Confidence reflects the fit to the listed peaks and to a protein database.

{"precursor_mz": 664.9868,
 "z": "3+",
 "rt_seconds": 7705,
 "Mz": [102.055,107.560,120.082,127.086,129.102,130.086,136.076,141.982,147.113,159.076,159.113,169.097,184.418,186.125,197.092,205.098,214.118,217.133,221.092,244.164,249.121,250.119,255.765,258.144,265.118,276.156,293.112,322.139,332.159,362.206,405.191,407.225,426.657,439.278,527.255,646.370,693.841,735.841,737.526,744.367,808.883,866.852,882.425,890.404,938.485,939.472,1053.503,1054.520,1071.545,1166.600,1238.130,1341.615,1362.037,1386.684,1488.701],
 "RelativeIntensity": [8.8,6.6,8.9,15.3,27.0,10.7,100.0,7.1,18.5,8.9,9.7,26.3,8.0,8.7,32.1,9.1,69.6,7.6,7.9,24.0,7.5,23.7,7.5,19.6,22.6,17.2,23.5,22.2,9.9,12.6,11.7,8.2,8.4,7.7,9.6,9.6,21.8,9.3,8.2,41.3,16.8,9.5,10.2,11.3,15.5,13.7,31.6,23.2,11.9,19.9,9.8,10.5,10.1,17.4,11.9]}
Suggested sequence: VNYETGYIDYEKLEEK
Confidence: almost certain
Modified residues: none; Formula: C90H133N19O32; Monoisotopic mass: 1991.9364 Da; Cleavages seen: 11 of 15; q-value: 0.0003; Neutral mass: 1991.939 Da; Order not fixed by the main ion series: V1-N2, G6-Y7, Y10-E11, K12-L13
Peaks accounted for: immonium E 102.06; y1-18 129.10; y1-17 130.09; immonium Y 136.08; y1 147.11; internal TG 159.08; a2 186.13; b2-17 197.09; b2 214.12; internal GY 221.09; y2-18 258.14; internal YE-28 265.12; y2 276.16; internal YE 293.11; internal TGY 322.14; y3 405.19; y8^2 527.26; y5 646.37; y11^2 693.84; y12-17^2 735.84; y12^2 744.37; y13^2 808.88; y14^2 890.40; y7 938.49; y8 1053.50; y9 1166.60; y11 1386.68

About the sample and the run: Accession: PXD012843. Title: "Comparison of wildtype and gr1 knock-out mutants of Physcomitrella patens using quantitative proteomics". The sample analysed here came from Physcomitrium patens. The peptides result from digestion with trypsin. Run on Q Exactive, fragmented with HCD.